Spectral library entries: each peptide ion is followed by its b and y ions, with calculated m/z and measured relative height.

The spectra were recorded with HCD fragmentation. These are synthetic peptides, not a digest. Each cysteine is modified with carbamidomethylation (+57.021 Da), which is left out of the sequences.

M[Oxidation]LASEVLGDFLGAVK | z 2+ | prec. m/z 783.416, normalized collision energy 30
mass:147.113 abundance:87 label:y1 | mass:246.181 abundance:58 label:y2 | mass:261.127 abundance:999 label:b2 | mass:317.218 abundance:37 label:y3
mass:332.164 abundance:688 label:b3 | mass:374.240 abundance:196 label:y4 | mass:419.196 abundance:116 label:b4 | mass:487.324 abundance:78 label:y5
mass:548.238 abundance:102 label:b5 | mass:634.392 abundance:177 label:y6 | mass:647.307 abundance:134 label:b6 | mass:749.419 abundance:64 label:y7
mass:760.391 abundance:45 label:b7 | mass:806.441 abundance:675 label:y8 | mass:919.525 abundance:679 label:y9 | mass:1018.593 abundance:382 label:y10
mass:1147.636 abundance:198 label:y11 | mass:1234.668 abundance:743 label:y12 | mass:1305.705 abundance:528 label:y13

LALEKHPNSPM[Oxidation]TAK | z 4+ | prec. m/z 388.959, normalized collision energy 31
mass:147.113 abundance:999 label:y1 | mass:160.102 abundance:35 label:y3 2+ | mass:185.128 abundance:939 label:b2 | mass:218.150 abundance:579 label:y2
mass:282.147 abundance:136 label:y5 2+ | mass:298.213 abundance:58 label:b3 | mass:319.198 abundance:676 label:y3 | mass:427.255 abundance:51 label:b4
mass:431.210 abundance:142 label:y8 2+ | mass:452.256 abundance:291 label:b8 2+ | mass:456.903 abundance:67 label:y12 3+ | mass:466.233 abundance:181 label:y4
mass:495.772 abundance:919 label:b9 2+ | mass:499.740 abundance:90 label:y9 2+ | mass:544.298 abundance:52 label:b10 2+ | mass:555.350 abundance:44 label:b5
mass:563.286 abundance:134 label:y5 | mass:628.309 abundance:71 label:y11 2+ | mass:650.318 abundance:114 label:y6 | mass:692.409 abundance:41 label:b6
mass:764.361 abundance:105 label:y7 | mass:861.413 abundance:195 label:y8

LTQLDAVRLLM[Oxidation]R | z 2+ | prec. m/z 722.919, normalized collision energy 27
mass:175.119 abundance:441 label:y1 | mass:215.139 abundance:37 label:b2 | mass:343.198 abundance:135 label:b3 | mass:437.768 abundance:999 label:y7 2+
mass:456.282 abundance:42 label:b4 | mass:548.323 abundance:46 label:y4 | mass:571.309 abundance:92 label:b5 | mass:615.853 abundance:77 label:y10 2+
mass:897.515 abundance:75 label:b8 | mass:989.556 abundance:69 label:y8 | mass:1123.683 abundance:52 label:b10 | mass:1270.719 abundance:139 label:b11

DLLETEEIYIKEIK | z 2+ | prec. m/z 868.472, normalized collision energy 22
mass:147.113 abundance:282 label:y1 | mass:229.118 abundance:643 label:b2 | mass:260.197 abundance:413 label:y2 | mass:342.202 abundance:465 label:b3
mass:389.239 abundance:246 label:y3 | mass:471.245 abundance:469 label:b4 | mass:517.334 abundance:397 label:y4 | mass:572.293 abundance:194 label:b5
mass:630.419 abundance:196 label:y5 | mass:633.353 abundance:101 label:y10 2+ | mass:697.874 abundance:426 label:y11 2+ | mass:701.335 abundance:89 label:b6
mass:754.416 abundance:999 label:y12 2+ | mass:793.482 abundance:539 label:y6 | mass:810.958 abundance:160 label:y13 2+ | mass:830.378 abundance:319 label:b7
mass:906.566 abundance:318 label:y7 | mass:943.462 abundance:176 label:b8 | mass:1035.609 abundance:377 label:y8 | mass:1106.525 abundance:182 label:b9
mass:1164.651 abundance:348 label:y9 | mass:1219.609 abundance:207 label:b10 | mass:1265.699 abundance:708 label:y10 | mass:1394.741 abundance:392 label:y11
mass:1476.747 abundance:384 label:b12 | mass:1589.831 abundance:175 label:b13

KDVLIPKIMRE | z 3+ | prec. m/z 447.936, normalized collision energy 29
mass:148.060 abundance:40 label:y1 | mass:244.129 abundance:90 label:b2 | mass:274.647 abundance:39 label:y4 2+ | mass:304.162 abundance:19 label:y2
mass:333.713 abundance:4 label:b6 2+ | mass:338.694 abundance:46 label:y5 2+ | mass:343.198 abundance:66 label:b3 | mass:387.221 abundance:999 label:y6 2+
mass:435.202 abundance:286 label:y3 | mass:443.763 abundance:100 label:y7 2+ | mass:454.302 abundance:11 label:b8 2+ | mass:456.282 abundance:311 label:b4
mass:500.305 abundance:65 label:y8 2+ | mass:548.286 abundance:697 label:y4 | mass:549.839 abundance:136 label:y9 2+ | mass:569.366 abundance:271 label:b5
mass:607.352 abundance:476 label:y10 2+ | mass:666.419 abundance:19 label:b6 | mass:676.381 abundance:244 label:y5 | mass:773.434 abundance:775 label:y6
mass:794.513 abundance:10 label:b7 | mass:886.518 abundance:37 label:y7 | mass:999.602 abundance:23 label:y8

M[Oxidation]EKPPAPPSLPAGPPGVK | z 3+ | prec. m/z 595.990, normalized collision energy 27
mass:147.113 abundance:28 label:y1 | mass:246.181 abundance:3 label:y2 | mass:251.620 abundance:5 label:b4 2+ | mass:277.085 abundance:50 label:b2
mass:300.147 abundance:58 label:b5 2+ | mass:303.203 abundance:4 label:y3 | mass:335.665 abundance:24 label:b6 2+ | mass:361.713 abundance:913 label:y8 2+
mass:384.191 abundance:225 label:b7 2+ | mass:400.255 abundance:13 label:y4 | mass:405.180 abundance:42 label:b3 | mass:418.255 abundance:51 label:y9 2+
mass:432.718 abundance:54 label:b8 2+ | mass:476.234 abundance:184 label:b9 2+ | mass:497.308 abundance:73 label:y5 | mass:502.233 abundance:27 label:b4
mass:532.776 abundance:146 label:b10 2+ | mass:554.330 abundance:168 label:y6 | mass:558.824 abundance:771 label:y12 2+ | mass:581.302 abundance:14 label:b11 2+
mass:599.286 abundance:18 label:b5 | mass:616.821 abundance:8 label:b12 2+ | mass:625.367 abundance:131 label:y7 | mass:645.332 abundance:7 label:b13 2+
mass:670.323 abundance:450 label:b6 | mass:691.396 abundance:26 label:y15 2+ | mass:722.420 abundance:999 label:y8 | mass:755.443 abundance:20 label:y16 2+
mass:767.376 abundance:33 label:b7 | mass:819.964 abundance:3 label:y17 2+ | mass:835.504 abundance:34 label:y9 | mass:922.536 abundance:57 label:y10
mass:951.460 abundance:65 label:b9 | mass:1019.588 abundance:177 label:y11 | mass:1064.544 abundance:151 label:b10 | mass:1116.641 abundance:10 label:y12